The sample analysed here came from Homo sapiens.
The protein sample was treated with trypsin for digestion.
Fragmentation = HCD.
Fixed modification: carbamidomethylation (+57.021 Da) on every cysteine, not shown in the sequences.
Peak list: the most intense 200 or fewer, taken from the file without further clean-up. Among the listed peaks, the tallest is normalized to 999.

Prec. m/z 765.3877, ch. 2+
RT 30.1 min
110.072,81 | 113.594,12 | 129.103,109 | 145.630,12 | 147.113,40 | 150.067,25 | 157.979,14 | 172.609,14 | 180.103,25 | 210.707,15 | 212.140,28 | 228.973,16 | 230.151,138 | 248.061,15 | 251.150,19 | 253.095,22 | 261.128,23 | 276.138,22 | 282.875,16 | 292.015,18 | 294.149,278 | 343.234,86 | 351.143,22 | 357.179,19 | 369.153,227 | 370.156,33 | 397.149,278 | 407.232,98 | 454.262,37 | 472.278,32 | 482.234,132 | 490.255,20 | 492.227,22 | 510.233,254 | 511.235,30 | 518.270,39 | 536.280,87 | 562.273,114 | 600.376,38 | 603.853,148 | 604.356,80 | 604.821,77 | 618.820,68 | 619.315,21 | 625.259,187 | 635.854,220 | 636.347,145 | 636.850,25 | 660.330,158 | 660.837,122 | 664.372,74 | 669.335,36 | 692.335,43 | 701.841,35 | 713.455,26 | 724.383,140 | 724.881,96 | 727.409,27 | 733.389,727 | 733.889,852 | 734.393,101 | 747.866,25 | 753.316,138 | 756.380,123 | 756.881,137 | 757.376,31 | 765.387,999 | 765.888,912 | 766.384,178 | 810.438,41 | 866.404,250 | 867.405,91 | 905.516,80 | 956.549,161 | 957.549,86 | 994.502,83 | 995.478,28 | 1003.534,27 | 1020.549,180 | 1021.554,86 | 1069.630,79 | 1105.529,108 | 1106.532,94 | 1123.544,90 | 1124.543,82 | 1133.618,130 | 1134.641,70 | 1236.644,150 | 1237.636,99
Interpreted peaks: y1+ +K at 147.113 | y2+ +M(+15.99) at 294.149 | y3+ +I at 407.232 | y4+ +E at 536.280 | y5+ +K at 664.372 | y7+ +QL at 905.516 | y8+ +D at 1020.549 | y9+ +L at 1133.618 | y10++ +H at 635.854 | b4+ at 397.149 | b5+ +L at 510.233 | b6+ +D at 625.259 | b7+ +Q at 753.316 | b8+ +L at 866.404 | b9+ +K at 994.502 | b10+ +E at 1123.544 | b10++ at 562.273 | b11+ +I at 1236.644 | b11++ at 618.820 | b12++ +M(+15.99) at 692.335 | y1-H2O+ at 129.103 | y2-CH4SO+ at 230.151 | y2-H2O+ at 276.138 | y3-CH4SO+ at 343.234 | y4-CH4SO+ at 472.278 | y4-H2O+ at 518.270 | y5-CH4SO+ at 600.376 | y6-CH4SO+ at 713.455 | y8-CH4SO+ at 956.549 | y8-NH3+ at 1003.534 | y9-CH4SO+ at 1069.630 | b5-H2O+ at 492.227 | b10-H2O+ at 1105.529 | a4+ at 369.153 | parent-CH4SO++ at 733.389 | parent-H2O++ at 756.380 | parent-NH3++ at 756.881 | parent++ at 765.387 | int(HL) at 251.150 | int(DH) at 253.095 | int(IM(+15.99)) at 261.128 | int(LDQ) at 357.179 | imm. H at 110.072 | a4+ isotope at 370.156 | b5+ isotope at 511.235 | parent-CH4SO++ isotope at 733.889 | parent-CH4SO++ 2nd isotope at 734.393 | parent++ isotope at 765.888 | parent++ 2nd isotope at 766.384 | b8+ isotope at 867.405 | y8-CH4SO+ isotope at 957.549 | y8+ isotope at 1021.554 | b10-H2O+ isotope at 1106.532 | b10+ isotope at 1124.543
Candidates, best first:
1. GSDHLDQLKEIM(+15.99)K: confident, 99%
Calculated mass: 1528.7555 Da
Share of listed intensity explained: 83%
Cleavages seen: 10 of 12
Precursor neutral mass: 1528.761 Da
Residues the ladder does not order: G1-D3